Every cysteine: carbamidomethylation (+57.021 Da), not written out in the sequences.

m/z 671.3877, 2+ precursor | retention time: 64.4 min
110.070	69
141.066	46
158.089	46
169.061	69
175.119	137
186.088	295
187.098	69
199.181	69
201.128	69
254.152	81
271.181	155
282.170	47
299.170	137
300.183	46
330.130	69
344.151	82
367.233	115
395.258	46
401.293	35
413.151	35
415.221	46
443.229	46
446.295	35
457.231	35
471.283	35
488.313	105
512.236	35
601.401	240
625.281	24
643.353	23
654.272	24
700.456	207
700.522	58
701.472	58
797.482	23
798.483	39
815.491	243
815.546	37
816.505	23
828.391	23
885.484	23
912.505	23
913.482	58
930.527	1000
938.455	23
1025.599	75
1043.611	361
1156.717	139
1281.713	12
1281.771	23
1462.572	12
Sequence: ANLIDDVISLIR (0.99)
Calculated monoisotopic mass: 1340.7664 Da; Mass error: -4.1 ppm; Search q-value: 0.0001; Protein: Complement component C9 (C9, P48747); Protein positions: 428-439; Protein's organism: Oryctolagus cuniculus; Measured neutral mass: 1340.761 Da; Residues the ladder does not order: A1-N2, D6-V7
Interpreted peaks: 175.119 y(1); 401.293 y(3); 488.313 y(4); 601.401 y(5); 815.491 y(7); 930.527 y(8); 1043.611 y(9); 186.088 b(2); 299.170 b(3); 797.482 y(7)-18; 798.483 y(7)-17; 912.505 y(8)-18; 913.482 y(8)-17; 1025.599 y(9)-18; 169.061 b(2)-17; 625.281 b(6)-17; 158.089 a(2); 271.181 a(3); 330.130 int(DDV); 415.221 int(DVIS); 457.231 int(LIDD)

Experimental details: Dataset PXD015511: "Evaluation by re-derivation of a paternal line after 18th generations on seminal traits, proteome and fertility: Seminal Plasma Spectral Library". The material is from Oryctolagus cuniculus. The study asks whether 18 generations of selection for daily weight gain in a paternal rabbit line changed semen traits, the seminal plasma and sperm proteome, and fertility, by comparing two groups re-derived from vitrified embryos. These runs form a spectral library: a pool of seminal plasma from both groups, split into gel slices and run in data-dependent mode to support later SWATH quantification. Conditions of this sample: strain: paternal line R; material: seminal plasma; extract: 1D SDS-PAGE gel slices, in-gel trypsin digest. Proteins were proteolysed with trypsin. The spectra were recorded on TripleTOF 5600.